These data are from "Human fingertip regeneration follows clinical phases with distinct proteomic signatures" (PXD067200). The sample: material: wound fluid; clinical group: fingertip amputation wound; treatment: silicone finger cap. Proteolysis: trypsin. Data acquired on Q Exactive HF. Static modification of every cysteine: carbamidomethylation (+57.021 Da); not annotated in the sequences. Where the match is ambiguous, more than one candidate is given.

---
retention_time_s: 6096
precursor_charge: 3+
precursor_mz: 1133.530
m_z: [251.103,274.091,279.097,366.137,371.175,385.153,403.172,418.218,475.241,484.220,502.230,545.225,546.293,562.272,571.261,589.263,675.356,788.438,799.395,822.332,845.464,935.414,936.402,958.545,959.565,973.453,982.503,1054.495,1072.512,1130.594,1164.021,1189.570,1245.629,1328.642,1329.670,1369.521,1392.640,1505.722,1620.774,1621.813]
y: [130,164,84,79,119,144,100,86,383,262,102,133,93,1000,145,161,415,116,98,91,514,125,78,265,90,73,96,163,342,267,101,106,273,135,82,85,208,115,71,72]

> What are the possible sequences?
  M(ox)GPTVSPICLPGTSSDYNLM(ox)DGDLGLISGWGR (very strong)

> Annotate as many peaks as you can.
y5 562.272; y8 845.464; y6 675.356; y4 475.241; b10 1072.512; y12 1245.629; y11 1130.594; y9 958.545; b5-H2O 484.220; y13 1392.640; b10-H2O 1054.495; b6 589.263; b6-H2O 571.261; b4-H2O 385.153; int DY-CO 251.103; int PIC 371.175; y7 788.438; y14 1505.722; b5 502.230; y22++ 1164.021; b8 799.395; y3 418.218; int DY 279.097

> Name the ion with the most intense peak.
Peak at m/z 562.272, assigned y5: the last 5 residues (SGWGR), charge 1+.

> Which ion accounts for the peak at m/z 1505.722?
The peak at m/z 1505.722 is the ion y14, which here means the last 14 residues (LMDGDLGLISGWGR), charge 1+.